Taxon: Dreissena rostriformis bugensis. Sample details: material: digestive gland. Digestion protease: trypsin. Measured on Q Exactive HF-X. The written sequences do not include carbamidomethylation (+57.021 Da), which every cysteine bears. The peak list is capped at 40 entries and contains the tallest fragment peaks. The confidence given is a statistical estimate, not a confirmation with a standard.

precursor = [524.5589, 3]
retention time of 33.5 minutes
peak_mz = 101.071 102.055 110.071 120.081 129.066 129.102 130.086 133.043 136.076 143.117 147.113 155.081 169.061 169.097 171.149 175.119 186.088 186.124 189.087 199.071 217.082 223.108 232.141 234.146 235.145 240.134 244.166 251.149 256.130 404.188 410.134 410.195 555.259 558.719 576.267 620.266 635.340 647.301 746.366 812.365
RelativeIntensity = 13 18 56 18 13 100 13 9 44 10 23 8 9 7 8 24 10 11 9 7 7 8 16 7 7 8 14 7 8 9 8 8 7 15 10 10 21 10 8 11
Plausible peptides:
#1 GGGGGGIGGNHMTDGS(fo)GR [less likely]
Fragment annotation: Imm-H = 110.071; y(1) = 175.119; y(2) = 232.141; y(4) = 404.188; y(11)++ = 558.719; y(6) = 620.266